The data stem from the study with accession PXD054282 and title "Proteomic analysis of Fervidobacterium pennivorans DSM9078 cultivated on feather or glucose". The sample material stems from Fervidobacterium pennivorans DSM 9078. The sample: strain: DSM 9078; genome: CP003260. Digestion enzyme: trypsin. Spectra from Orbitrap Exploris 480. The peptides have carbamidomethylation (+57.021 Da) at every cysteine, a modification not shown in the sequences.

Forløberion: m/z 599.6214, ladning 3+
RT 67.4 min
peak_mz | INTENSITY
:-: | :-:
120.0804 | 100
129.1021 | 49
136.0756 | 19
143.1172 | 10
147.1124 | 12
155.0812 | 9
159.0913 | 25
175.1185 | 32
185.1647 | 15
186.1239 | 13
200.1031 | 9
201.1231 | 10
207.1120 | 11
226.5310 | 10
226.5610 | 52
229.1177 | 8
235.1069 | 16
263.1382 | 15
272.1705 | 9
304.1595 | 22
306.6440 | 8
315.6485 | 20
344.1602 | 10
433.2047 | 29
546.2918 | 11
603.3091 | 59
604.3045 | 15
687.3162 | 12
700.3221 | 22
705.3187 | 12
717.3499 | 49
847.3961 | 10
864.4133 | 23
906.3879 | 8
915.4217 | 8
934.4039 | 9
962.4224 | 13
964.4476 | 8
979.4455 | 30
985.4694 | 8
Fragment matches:
  175.12 y(1)
  304.16 y(2)
  433.20 y(3)
  546.29 y(4)
  603.31 y(5)
  717.35 y(6)
  864.41 y(7)
  979.45 y(8)
  200.10 b(2)
  705.32 b(7)
  700.32 y(6)-NH3
  847.40 y(7)-NH3
  962.42 y(8)-NH3
  687.32 b(7)-H2O
  915.42 b(9)-H2O
  201.12 internal-LD-CO
  229.12 internal-LD
  120.08 imm. F
Rank 1: QAITM[+15.9949]SGLDFNGIEER (almost certain, 99%)
Chemical formula: C75H121N21O28S; Theoretical neutral mass: 1795.8411 Da; Explained intensity: 57%; Backbone bonds with an ion: 10 of 15; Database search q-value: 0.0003; Source protein: 3-oxoacyl-[acyl-carrier-protein] synthase 2 (Ferpe_0891, H9UBW0); Location: 83-98; Measured neutral mass: 1795.842 Da; Order not fixed by the main ion series: Q1-A2, I3-G7